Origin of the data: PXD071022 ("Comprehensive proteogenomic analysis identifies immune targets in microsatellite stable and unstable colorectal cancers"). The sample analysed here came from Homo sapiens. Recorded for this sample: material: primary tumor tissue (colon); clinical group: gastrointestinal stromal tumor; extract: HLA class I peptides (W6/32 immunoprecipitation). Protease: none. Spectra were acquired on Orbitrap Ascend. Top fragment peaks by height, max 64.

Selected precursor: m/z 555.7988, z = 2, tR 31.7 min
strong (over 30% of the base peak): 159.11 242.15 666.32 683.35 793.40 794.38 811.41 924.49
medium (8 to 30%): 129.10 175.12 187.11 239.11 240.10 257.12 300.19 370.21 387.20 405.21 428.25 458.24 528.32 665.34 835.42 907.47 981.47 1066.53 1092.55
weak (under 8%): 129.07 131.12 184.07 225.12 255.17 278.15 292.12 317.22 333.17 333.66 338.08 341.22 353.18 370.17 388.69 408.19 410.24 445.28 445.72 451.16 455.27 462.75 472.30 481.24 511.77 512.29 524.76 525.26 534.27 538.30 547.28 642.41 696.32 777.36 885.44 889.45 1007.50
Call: SVIQQPAPDR, 0.99
Chemical formula: C47H79N15O16
Calculated mass: 1109.5829 Da
Explained intensity: 73%
Bonds covered: 7 of 9
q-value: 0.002
Protein's organism: Homo sapiens
Order not fixed by the main ion series: S1-V2, P8-D9
Fragment annotation: 811.41 y7 | 683.35 y6 | 924.49 y8 | 159.11 a2 | 242.15 int. IQ | 793.40 y7-H2O | 794.38 y7-NH3 | 666.32 y6-NH3 | 187.11 b2 | 370.21 int. IQQ | 387.20 y3 | 175.12 y1 | 257.12 int. QQ | 300.19 b3 | 907.47 y8-NH3 | 665.34 y6-H2O | 458.24 y4 | 428.25 b4 | 462.75 y8^2 | 278.15 y5^2 | 333.17 y6-H2O^2 | 370.17 y3-NH3 | 333.66 y6-NH3^2 | 410.24 b4-H2O | 538.30 b5-H2O | 341.22 int. VIQ